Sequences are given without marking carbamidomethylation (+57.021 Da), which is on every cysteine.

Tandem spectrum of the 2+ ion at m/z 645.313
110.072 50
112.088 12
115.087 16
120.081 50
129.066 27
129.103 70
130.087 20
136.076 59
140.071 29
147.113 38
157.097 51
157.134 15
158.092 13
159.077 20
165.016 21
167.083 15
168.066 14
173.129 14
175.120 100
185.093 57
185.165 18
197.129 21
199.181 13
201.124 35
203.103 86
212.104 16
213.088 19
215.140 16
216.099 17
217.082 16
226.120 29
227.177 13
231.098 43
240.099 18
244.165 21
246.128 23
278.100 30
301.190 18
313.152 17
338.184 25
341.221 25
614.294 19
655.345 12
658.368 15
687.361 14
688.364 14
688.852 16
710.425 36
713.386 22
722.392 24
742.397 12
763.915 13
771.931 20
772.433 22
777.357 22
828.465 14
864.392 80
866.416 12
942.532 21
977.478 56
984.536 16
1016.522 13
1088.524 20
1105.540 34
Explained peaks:
- 112.088: immonium R-17
- 120.081: immonium F
- 136.076: immonium Y
- 157.097: a2
- 158.092: y1-17
- 167.083: b2-18
- 175.120: y1
- 185.093: b2
- 313.152: b3
- 338.184: y2
- 614.294: y4
- 777.357: y5
- 864.392: y6
- 977.478: y7
- 1105.540: y8
Candidate: SPQLSYFEYR (99%)
PTMs: none
Formula: C60H84N14O18
Intensity explained: 35%
Backbone bonds with an ion: 7 of 9
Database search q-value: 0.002
Protein match: Laminin subunit gamma-2 (LAMC2, Q13753)
Position in protein: 328-337
Stretches of unproven order: S1-P2, F7-E8

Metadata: Taxonomy: Homo sapiens. Sample details: material: integrin adhesion complexes from keratinocytes; time: 72 h culture; extract: DTBP-crosslinked integrin adhesion complex isolation, in-gel trypsin digestion. Proteins were digested with trypsin. Instrument used: Q Exactive HF.